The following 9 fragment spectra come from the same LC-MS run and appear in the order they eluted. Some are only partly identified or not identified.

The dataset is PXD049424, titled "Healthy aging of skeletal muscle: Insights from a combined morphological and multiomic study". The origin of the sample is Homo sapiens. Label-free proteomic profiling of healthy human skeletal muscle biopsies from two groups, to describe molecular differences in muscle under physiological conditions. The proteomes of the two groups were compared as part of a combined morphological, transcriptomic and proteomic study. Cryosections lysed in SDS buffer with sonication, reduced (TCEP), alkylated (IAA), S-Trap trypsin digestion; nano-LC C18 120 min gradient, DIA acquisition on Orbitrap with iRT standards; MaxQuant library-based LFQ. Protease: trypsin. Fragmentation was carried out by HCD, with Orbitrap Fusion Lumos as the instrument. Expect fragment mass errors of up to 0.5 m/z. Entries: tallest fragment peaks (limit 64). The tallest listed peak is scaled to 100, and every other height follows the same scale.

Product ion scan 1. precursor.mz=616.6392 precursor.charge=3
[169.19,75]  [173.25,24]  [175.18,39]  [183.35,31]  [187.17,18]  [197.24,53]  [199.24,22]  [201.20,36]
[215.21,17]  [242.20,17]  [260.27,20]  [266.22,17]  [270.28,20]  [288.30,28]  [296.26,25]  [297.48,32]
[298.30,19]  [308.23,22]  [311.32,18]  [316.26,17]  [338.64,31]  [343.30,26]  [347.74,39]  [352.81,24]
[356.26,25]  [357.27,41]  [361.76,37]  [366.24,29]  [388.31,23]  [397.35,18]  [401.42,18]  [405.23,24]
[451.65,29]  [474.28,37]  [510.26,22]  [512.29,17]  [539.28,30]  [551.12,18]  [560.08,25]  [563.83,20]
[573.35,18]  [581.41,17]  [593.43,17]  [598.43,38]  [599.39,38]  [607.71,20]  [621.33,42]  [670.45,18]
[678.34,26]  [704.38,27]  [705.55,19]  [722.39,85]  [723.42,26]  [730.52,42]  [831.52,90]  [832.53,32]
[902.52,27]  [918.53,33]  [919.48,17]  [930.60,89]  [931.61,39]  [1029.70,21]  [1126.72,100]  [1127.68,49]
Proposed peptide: HKGC[+47.9847]FTPVVTDPITER (0.75); or something else (0.25)
Fragment ions:
m/z 175.18: y1
m/z 405.23: y3
m/z 308.23: y5^2
m/z 730.52: y6
m/z 831.52: y7
m/z 930.60: y8
m/z 1029.70: y9
m/z 1126.72: y10
m/z 563.83: y10^2
m/z 266.22: b2
m/z 474.28: b4
m/z 621.33: b5
m/z 311.32: b5^2
m/z 722.39: b6
m/z 361.76: b6^2
m/z 918.53: b8
m/z 560.08: b10^2
m/z 388.31: y3-NH3
m/z 598.43: y5-NH3
m/z 704.38: b6-H2O
m/z 723.42: b6+i
m/z 832.53: y7+i
m/z 919.48: b8+i
m/z 931.61: y8+i
m/z 1127.68: y10+i

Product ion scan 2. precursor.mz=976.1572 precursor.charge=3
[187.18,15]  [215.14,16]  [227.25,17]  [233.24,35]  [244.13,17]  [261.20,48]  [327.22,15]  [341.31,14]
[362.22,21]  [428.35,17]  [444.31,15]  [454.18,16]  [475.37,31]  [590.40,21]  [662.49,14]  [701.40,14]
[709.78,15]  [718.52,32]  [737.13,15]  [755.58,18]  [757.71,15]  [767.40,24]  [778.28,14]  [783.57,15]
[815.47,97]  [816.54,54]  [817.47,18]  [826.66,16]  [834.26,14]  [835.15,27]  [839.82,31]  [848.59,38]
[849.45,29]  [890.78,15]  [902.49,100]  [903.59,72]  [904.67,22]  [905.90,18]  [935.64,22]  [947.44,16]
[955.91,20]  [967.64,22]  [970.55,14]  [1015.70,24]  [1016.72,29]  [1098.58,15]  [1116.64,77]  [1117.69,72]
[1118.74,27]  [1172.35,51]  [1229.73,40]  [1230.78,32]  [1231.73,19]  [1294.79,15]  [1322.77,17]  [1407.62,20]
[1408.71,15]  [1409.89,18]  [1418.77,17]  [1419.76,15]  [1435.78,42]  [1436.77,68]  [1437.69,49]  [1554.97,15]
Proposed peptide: ICQTYGLRPCSTNPYITLSPQDINTK (0.98)
Modifications: none
Mass error: +4.5 ppm
Intensity explained: 40%
Species: Homo sapiens
Fragment ions:
m/z 362.22: y3
m/z 475.37: y4
m/z 590.40: y5
m/z 718.52: y6
m/z 815.47: y7
m/z 902.49: y8
m/z 1015.70: y9
m/z 1116.64: y10
m/z 1229.73: y11
m/z 1407.62: y25^2
m/z 935.64: b8
m/z 662.49: b12^2
m/z 701.40: y6-NH3
m/z 1098.58: y10-H2O
m/z 327.22: b3-H2O
m/z 970.55: prec-H2O^3
m/z 816.54: y7+i
m/z 903.59: y8+i
m/z 1230.78: y11+i

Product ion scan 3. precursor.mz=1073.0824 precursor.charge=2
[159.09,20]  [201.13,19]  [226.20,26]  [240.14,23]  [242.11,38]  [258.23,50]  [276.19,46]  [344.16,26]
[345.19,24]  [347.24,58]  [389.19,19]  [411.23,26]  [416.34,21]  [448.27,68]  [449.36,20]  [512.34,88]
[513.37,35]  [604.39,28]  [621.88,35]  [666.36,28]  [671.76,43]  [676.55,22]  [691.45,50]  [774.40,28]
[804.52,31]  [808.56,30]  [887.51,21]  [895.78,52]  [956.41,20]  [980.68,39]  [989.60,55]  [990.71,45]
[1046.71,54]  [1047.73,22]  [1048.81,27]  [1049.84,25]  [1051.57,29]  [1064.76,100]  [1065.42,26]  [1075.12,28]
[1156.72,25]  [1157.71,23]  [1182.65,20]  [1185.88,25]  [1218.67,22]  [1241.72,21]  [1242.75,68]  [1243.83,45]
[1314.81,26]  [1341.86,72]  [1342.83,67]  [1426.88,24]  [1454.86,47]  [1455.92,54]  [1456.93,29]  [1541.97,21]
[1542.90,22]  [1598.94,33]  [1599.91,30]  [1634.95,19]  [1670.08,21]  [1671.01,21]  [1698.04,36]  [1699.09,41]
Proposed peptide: [+27.9949]-VLDRPGPPEGPVVISGVTAEK (0.65); or something else (0.35)
Fragment ions:
m/z 276.19: y2
m/z 347.24: y3
m/z 448.27: y4
m/z 604.39: y6
m/z 691.45: y7
m/z 804.52: y8
m/z 1156.72: y12
m/z 895.78: y18^2
m/z 512.34: b4
m/z 666.36: b6
m/z 989.60: b9
m/z 1046.71: b10
m/z 1242.75: b12
m/z 621.88: b12^2
m/z 1341.86: b13
m/z 1454.86: b14
m/z 1541.97: b15
m/z 1598.94: b16
m/z 1698.04: b17
m/z 258.23: y2-H2O
m/z 1426.88: a14
m/z 449.36: y4+i
m/z 513.37: b4+i
m/z 1047.73: b10+i
m/z 1243.83: b12+i
m/z 1342.83: b13+i
m/z 1542.90: b15+i
m/z 1599.91: b16+i
m/z 1699.09: b17+i

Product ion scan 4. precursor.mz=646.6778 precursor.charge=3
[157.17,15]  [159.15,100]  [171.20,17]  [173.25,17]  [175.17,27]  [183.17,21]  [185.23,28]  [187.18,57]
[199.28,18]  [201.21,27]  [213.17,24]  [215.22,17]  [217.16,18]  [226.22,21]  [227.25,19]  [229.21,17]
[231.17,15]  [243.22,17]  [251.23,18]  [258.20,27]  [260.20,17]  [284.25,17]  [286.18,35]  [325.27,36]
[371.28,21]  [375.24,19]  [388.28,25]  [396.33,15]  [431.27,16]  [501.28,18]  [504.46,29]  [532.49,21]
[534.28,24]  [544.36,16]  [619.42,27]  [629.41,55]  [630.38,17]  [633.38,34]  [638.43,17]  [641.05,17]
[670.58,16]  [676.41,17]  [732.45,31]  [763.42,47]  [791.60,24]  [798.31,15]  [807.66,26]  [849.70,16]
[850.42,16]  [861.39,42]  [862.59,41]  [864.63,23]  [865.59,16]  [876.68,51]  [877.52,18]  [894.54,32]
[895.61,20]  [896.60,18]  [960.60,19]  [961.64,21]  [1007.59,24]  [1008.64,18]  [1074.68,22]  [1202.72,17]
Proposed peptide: SVAVLEHQ[+0.9840]LVEVEETVR (0.85); or something else (0.15)
Modifications: deamidation on Q8
Mass error: +0.5 ppm
Intensity explained: 34%
Species: Homo sapiens
Fragment ions:
m/z 175.17: y1
m/z 375.24: y3
m/z 504.46: y4
m/z 633.38: y5
m/z 732.45: y6
m/z 861.39: y7
m/z 431.27: y7^2
m/z 960.60: y8
m/z 1202.72: y10
m/z 670.58: y11^2
m/z 791.60: y13^2
m/z 876.68: y15^2
m/z 187.18: b2
m/z 258.20: b3
m/z 157.17: y1-H2O
m/z 159.15: a2
m/z 641.05: prec-H2O^3

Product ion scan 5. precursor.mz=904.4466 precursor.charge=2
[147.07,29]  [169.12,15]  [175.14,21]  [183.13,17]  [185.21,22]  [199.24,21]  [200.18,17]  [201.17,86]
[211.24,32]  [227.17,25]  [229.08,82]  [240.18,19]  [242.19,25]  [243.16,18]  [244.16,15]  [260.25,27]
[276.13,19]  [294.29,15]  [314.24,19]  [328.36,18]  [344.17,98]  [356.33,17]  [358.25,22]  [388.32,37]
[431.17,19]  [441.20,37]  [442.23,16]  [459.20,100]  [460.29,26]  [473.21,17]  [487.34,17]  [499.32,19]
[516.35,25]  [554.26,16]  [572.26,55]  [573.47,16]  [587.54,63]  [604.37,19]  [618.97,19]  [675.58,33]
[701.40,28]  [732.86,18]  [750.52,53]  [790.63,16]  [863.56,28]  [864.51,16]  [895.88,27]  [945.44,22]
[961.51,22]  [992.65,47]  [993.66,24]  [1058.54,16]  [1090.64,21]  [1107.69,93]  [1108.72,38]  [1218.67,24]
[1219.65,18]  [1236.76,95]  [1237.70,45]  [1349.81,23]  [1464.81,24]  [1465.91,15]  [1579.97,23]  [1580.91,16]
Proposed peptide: [+27.9949]-SIDDLEDELYAQKLK (0.85); or something else (0.15)
Modifications: formylation on the N-terminus
Mass error: -5.6 ppm
Intensity explained: 75%
Species: Homo sapiens
Fragment ions:
m/z 147.07: y1
m/z 260.25: y2
m/z 388.32: y3
m/z 516.35: y4
m/z 587.54: y5
m/z 750.52: y6
m/z 863.56: y7
m/z 992.65: y8
m/z 1107.69: y9
m/z 1236.76: y10
m/z 618.97: y10^2
m/z 1349.81: y11
m/z 675.58: y11^2
m/z 1464.81: y12
m/z 732.86: y12^2
m/z 790.63: y13^2
m/z 229.08: b2
m/z 344.17: b3
m/z 459.20: b4
m/z 572.26: b5
m/z 701.40: b6
m/z 945.44: b8
m/z 1058.54: b9
m/z 242.19: y2-H2O
m/z 499.32: y4-NH3
m/z 1090.64: y9-NH3
m/z 1218.67: y10-H2O
m/z 211.24: b2-H2O
m/z 441.20: b4-H2O
m/z 554.26: b5-H2O
m/z 201.17: a2
m/z 431.17: a4
m/z 460.29: b4+i
m/z 864.51: y7+i
m/z 993.66: y8+i
m/z 1108.72: y9+i
m/z 1237.70: y10+i
m/z 1465.91: y12+i

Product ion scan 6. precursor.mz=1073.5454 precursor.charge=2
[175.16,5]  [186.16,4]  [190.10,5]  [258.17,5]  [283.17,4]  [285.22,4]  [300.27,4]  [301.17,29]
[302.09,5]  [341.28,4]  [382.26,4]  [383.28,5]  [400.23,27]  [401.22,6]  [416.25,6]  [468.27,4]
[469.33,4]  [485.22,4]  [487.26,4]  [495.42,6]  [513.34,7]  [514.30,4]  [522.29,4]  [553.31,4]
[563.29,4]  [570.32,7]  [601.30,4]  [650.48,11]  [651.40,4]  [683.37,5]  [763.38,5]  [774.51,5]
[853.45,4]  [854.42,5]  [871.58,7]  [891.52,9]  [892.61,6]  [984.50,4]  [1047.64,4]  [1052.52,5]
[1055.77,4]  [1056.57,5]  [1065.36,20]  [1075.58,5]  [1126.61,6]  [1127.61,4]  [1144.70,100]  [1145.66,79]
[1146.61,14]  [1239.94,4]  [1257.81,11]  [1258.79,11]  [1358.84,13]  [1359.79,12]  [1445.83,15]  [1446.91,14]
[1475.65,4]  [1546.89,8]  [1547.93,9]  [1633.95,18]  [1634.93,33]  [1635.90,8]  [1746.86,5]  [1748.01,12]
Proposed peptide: DGQVISTSTLPGVQISFSD[-18.0106]GR (0.65); or DGQVISTSTLPGVQISFS[-18.0106]DGR (0.20)
The peaks do not settle the modification site.
Species: Homo sapiens
Fragment ions (top candidate):
m/z 175.16: y1
m/z 416.25: y4
m/z 563.29: y5
m/z 650.48: y6
m/z 763.38: y7
m/z 891.52: y8
m/z 1047.64: y10
m/z 1144.70: y11
m/z 1257.81: y12
m/z 1358.84: y13
m/z 1445.83: y14
m/z 1546.89: y15
m/z 1633.95: y16
m/z 1746.86: y17
m/z 301.17: b3
m/z 400.23: b4
m/z 513.34: b5
m/z 1126.61: y11-H2O
m/z 283.17: b3-H2O
m/z 382.26: b4-H2O
m/z 383.28: b4-NH3
m/z 495.42: b5-H2O
m/z 683.37: b7-H2O
m/z 871.58: b9-H2O
m/z 984.50: b10-H2O
m/z 1065.36: prec-NH3^2
m/z 401.22: b4+i
m/z 651.40: y6+i
m/z 892.61: y8+i
m/z 1145.66: y11+i
m/z 1359.79: y13+i
m/z 1446.91: y14+i
m/z 1547.93: y15+i

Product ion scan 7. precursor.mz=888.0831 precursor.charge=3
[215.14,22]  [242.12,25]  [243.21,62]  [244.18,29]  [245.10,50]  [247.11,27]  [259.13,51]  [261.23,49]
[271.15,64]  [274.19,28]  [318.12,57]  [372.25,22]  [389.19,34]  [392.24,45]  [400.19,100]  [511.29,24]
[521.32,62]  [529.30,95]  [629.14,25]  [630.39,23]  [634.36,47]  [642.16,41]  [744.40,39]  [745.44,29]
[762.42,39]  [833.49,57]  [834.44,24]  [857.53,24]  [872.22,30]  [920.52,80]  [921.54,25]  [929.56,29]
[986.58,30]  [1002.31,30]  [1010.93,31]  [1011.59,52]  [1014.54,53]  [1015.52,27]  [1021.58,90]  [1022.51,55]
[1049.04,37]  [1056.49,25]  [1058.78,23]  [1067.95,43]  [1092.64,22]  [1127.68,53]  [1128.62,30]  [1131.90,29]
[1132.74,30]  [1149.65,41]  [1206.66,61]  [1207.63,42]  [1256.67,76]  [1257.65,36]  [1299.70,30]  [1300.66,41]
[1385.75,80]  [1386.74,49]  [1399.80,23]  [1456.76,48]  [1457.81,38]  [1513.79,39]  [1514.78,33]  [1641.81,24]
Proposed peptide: [+27.9949]-ELEEISERLEEAGGATSAQIEMNK (0.90)
Modifications: formylation on the N-terminus
Mass error: -6.2 ppm
Intensity explained: 71%
Fragment ions:
m/z 261.23: y2
m/z 392.24: y3
m/z 521.32: y4
m/z 634.36: y5
m/z 762.42: y6
m/z 833.49: y7
m/z 920.52: y8
m/z 1021.58: y9
m/z 1092.64: y10
m/z 1149.65: y11
m/z 1206.66: y12
m/z 1010.93: y19^2
m/z 1067.95: y20^2
m/z 1131.90: y21^2
m/z 271.15: b2
m/z 400.19: b3
m/z 529.30: b4
m/z 1014.54: b8
m/z 1127.68: b9
m/z 1256.67: b10
m/z 629.14: b10^2
m/z 1385.75: b11
m/z 1456.76: b12
m/z 1513.79: b13
m/z 1641.81: b15
m/z 872.22: b16^2
m/z 1058.78: y20-H2O^2
m/z 372.25: a3
m/z 986.58: a8
m/z 243.21: a2 or y2-H2O
m/z 511.29: b4-H2O or y9^2
m/z 834.44: y7+i
m/z 921.54: y8+i
m/z 1015.52: b8+i
m/z 1022.51: y9+i
m/z 1128.62: b9+i
m/z 1207.63: y12+i
m/z 1257.65: b10+i
m/z 1386.74: b11+i
m/z 1457.81: b12+i
m/z 1514.78: b13+i

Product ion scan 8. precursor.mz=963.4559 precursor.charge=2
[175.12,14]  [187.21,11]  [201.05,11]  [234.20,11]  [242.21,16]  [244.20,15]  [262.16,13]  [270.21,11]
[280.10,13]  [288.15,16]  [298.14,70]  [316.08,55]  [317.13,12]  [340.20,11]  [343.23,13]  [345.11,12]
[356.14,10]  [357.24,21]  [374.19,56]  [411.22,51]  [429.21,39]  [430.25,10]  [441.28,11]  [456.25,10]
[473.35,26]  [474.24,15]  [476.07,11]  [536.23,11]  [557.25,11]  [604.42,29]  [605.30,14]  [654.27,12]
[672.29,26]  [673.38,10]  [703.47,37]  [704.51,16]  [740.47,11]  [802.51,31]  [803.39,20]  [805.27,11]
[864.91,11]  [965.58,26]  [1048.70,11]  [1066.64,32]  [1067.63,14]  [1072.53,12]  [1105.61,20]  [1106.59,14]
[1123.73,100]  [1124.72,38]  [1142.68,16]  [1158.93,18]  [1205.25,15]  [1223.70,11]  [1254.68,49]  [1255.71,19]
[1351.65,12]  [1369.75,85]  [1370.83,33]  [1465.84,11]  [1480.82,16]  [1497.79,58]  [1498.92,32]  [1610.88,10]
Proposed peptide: [+27.9949]-DATLQDMGTYVVMVGAAR (0.80); or DAT[+27.9949]LQDMGTYVVMVGAAR (0.10)
The peaks do not settle the modification site.
Species: Homo sapiens
Fragment ions (top candidate):
m/z 175.12: y1
m/z 374.19: y4
m/z 473.35: y5
m/z 604.42: y6
m/z 703.47: y7
m/z 802.51: y8
m/z 965.58: y9
m/z 1066.64: y10
m/z 1123.73: y11
m/z 1254.68: y12
m/z 1369.75: y13
m/z 1497.79: y14
m/z 1610.88: y15
m/z 316.08: b3
m/z 429.21: b4
m/z 557.25: b5
m/z 672.29: b6
m/z 803.39: b7
m/z 1223.70: b11
m/z 357.24: y4-NH3
m/z 456.25: y5-NH3
m/z 1048.70: y10-H2O
m/z 1105.61: y11-H2O
m/z 1480.82: y14-NH3
m/z 298.14: b3-H2O
m/z 411.22: b4-H2O
m/z 654.27: b6-H2O
m/z 187.21: a2
m/z 288.15: a3
m/z 430.25: b4+i
m/z 605.30: y6+i
m/z 673.38: b6+i
m/z 704.51: y7+i
m/z 1067.63: y10+i
m/z 1106.59: y11-H2O+i
m/z 1124.72: y11+i
m/z 1255.71: y12+i
m/z 1370.83: y13+i
m/z 1498.92: y14+i

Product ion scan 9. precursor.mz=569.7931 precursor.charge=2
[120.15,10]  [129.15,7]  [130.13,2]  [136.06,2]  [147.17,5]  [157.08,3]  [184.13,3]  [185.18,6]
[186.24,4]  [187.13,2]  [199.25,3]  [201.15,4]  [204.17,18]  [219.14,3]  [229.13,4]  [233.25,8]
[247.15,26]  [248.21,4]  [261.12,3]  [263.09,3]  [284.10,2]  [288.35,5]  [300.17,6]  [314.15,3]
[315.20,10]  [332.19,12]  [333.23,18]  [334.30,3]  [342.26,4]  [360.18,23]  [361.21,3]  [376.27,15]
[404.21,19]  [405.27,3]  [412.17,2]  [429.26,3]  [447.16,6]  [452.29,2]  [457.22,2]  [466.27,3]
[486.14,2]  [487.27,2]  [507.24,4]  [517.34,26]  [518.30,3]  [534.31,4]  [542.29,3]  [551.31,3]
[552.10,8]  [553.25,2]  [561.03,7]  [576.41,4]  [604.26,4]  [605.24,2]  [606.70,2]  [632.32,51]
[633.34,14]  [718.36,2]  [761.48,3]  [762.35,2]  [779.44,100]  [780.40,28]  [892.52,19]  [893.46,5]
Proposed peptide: [+27.9949]-FALFDLAEGK (0.80); or something else (0.20)
Fragment ions:
m/z 147.17: y1
m/z 204.17: y2
m/z 333.23: y3
m/z 404.21: y4
m/z 517.34: y5
m/z 632.32: y6
m/z 779.44: y7
m/z 892.52: y8
m/z 247.15: b2
m/z 360.18: b3
m/z 507.24: b4
m/z 129.15: y1-H2O
m/z 315.20: y3-H2O
m/z 761.48: y7-H2O
m/z 229.13: b2-H2O
m/z 342.26: b3-H2O
m/z 604.26: b5-H2O
m/z 718.36: b6-NH3
m/z 219.14: a2
m/z 332.19: a3
m/z 120.15: imm F
m/z 361.21: b3+i
m/z 405.27: y4+i
m/z 518.30: y5+i
m/z 633.34: y6+i
m/z 780.40: y7+i
m/z 893.46: y8+i